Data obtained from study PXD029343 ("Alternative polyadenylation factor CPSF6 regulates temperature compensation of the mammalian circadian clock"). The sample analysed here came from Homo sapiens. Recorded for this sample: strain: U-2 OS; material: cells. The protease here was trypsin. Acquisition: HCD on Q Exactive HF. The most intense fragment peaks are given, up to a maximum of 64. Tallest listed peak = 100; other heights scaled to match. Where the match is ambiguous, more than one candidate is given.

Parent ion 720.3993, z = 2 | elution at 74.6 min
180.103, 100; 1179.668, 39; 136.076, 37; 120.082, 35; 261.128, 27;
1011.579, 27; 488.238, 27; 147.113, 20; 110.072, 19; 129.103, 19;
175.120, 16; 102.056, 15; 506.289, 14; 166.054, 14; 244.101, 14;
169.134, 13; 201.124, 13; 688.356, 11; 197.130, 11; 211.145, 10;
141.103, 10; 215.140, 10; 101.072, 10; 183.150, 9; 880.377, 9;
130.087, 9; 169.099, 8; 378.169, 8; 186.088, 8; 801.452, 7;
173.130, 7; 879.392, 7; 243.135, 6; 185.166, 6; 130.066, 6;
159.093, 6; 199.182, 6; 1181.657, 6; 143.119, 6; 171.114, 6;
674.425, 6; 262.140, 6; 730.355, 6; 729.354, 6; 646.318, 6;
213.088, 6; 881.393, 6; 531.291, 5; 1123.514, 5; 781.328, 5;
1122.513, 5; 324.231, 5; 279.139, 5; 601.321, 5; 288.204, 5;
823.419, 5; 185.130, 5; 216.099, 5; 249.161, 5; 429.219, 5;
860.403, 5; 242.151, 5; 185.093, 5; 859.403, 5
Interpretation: LM(ox)PAPLLSLPEDK
Confidence: very strong, 99%
Could also be: none found
Theoretical neutral mass: 1438.7742 Da; Explained intensity: 32%; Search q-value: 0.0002; Residues whose order the peaks leave open: L1-M2, P3-A4, P5-L7, P10-E11
Fragment annotation:
180.103, 100 = none; 1179.668, 39 = y11; 136.076, 37 = none; 120.082, 35 = none; 261.128, 27 = b2;
1011.579, 27 = y9; 488.238, 27 = y4; 147.113, 20 = y1; 110.072, 19 = none; 129.103, 19 = y1-H2O;
175.120, 16 = none; 102.056, 15 = imm E; 506.289, 14 = y9++; 166.054, 14 = none; 244.101, 14 = none;
169.134, 13 = none; 201.124, 13 = none; 688.356, 11 = y6; 197.130, 11 = b2-CH4SO; 211.145, 10 = none;
141.103, 10 = none; 215.140, 10 = none; 101.072, 10 = none; 183.150, 9 = none; 880.377, 9 = none;
130.087, 9 = y1-NH3; 169.099, 8 = none; 378.169, 8 = none; 186.088, 8 = none; 801.452, 7 = none;
173.130, 7 = none; 879.392, 7 = none; 243.135, 6 = none; 185.166, 6 = none; 130.066, 6 = none;
159.093, 6 = none; 199.182, 6 = none; 1181.657, 6 = none; 143.119, 6 = none; 171.114, 6 = none;
674.425, 6 = none; 262.140, 6 = y2; 730.355, 6 = none; 729.354, 6 = none; 646.318, 6 = none;
213.088, 6 = none; 881.393, 6 = none; 531.291, 5 = none; 1123.514, 5 = none; 781.328, 5 = none;
1122.513, 5 = none; 324.231, 5 = PLL internal; 279.139, 5 = none; 601.321, 5 = y5; 288.204, 5 = none;
823.419, 5 = none; 185.130, 5 = none; 216.099, 5 = none; 249.161, 5 = none; 429.219, 5 = b4;
860.403, 5 = none; 242.151, 5 = none; 185.093, 5 = none; 859.403, 5 = none